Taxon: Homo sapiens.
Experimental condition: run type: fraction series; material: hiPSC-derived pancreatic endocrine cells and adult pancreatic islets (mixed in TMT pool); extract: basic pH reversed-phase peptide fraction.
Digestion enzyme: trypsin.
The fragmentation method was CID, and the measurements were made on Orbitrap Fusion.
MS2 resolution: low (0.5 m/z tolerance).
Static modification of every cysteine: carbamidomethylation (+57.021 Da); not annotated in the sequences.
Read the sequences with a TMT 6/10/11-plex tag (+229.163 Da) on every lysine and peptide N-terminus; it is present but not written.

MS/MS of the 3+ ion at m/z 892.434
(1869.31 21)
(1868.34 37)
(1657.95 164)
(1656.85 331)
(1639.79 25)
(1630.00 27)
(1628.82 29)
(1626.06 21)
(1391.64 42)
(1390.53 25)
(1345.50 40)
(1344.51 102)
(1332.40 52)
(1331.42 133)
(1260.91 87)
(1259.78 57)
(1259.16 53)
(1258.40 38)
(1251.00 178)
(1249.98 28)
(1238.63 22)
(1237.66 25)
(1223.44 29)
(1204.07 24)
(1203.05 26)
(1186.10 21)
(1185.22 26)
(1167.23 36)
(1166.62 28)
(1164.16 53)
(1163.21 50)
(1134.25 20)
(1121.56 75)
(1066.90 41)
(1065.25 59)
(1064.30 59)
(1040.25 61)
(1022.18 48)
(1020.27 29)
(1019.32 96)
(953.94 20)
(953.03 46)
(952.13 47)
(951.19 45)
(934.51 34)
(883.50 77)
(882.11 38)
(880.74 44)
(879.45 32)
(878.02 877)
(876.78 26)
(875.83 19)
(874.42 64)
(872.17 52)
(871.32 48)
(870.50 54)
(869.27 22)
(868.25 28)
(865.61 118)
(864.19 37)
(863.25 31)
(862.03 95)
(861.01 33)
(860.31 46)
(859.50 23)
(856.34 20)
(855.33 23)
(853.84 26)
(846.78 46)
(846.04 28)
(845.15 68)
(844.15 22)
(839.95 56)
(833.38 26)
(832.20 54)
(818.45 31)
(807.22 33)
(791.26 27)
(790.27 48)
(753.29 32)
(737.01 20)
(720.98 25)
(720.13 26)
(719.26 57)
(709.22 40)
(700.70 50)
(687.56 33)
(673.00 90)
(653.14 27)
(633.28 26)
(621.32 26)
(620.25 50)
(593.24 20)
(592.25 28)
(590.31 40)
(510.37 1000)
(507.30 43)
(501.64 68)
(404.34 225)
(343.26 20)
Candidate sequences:
#1 ISCYEASYQPLDPDKCDR: 0.99
Chemical formula: C109[13C]8H181N27[15N]2O38S2 | Theoretical neutral mass: 2674.2773 Da | Bonds covered: 8 of 17 | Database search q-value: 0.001 | Precursor neutral mass: 2674.280 Da | Residues whose order the peaks leave open: I1-Y4, E5-A6, Y8-Q9, P10-L11, P13-D14, K15-D17
Fragment assignments:
807.22 y(4)
404.34 y(4)^2
1019.32 y(6)
510.37 y(6)^2
1134.25 y(7)
1344.51 y(9)
673.00 y(9)^2
862.03 y(12)^2
753.29 b(4)
1040.25 b(7)
1331.42 b(9)
1656.85 b(12)
1251.00 b(17)^2
790.27 y(4)-NH3
791.26 y(4)-NH3 M+1
1020.27 y(6) M+1
1332.40 b(9) M+1
1345.50 y(9) M+1
1657.95 b(12) M+1